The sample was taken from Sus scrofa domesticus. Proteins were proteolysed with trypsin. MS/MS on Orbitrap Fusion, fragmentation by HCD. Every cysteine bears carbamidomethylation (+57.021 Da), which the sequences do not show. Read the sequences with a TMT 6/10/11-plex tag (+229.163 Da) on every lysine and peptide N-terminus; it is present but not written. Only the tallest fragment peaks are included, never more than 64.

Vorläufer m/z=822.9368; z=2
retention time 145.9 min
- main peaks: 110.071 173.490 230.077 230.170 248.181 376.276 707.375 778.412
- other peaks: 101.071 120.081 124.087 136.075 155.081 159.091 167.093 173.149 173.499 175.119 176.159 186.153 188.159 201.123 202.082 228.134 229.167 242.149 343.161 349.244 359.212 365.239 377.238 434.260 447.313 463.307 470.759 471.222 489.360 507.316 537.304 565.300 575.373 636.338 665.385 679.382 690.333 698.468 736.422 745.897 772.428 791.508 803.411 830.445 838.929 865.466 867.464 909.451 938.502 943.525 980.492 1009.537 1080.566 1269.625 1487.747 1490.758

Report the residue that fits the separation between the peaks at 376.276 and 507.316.
The gap amounts to 131.040; the matching residue is methionine (M) at residue mass 131.040.

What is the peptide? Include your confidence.
FGMAAAMAGTMK, secure

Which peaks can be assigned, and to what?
{"120.081": "immonium F", "230.170": "intact tag", "349.244": "a1", "376.276": "y1", "377.238": "b1", "434.260": "b2", "507.316": "y2", "537.304": "a3", "565.300": "b3", "636.338": "b4", "665.385": "y4", "679.382": "a5", "707.375": "b5", "736.422": "y5", "778.412": "b6", "867.464": "y6", "909.451": "b7", "938.502": "y7", "980.492": "b8", "1009.537": "y8", "1080.566": "y9"}

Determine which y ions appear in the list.
y1, y2, y4, y5, y6, y7, y8 and y9.

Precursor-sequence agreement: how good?
Theory gives m/z 822.9374; the error is then -0.8 ppm.

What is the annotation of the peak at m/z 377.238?
The signal at m/z 377.238 corresponds to b1, namely the first residue (F), charge 1+.

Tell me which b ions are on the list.
b1, b2, b3, b4, b5, b6, b7 and b8.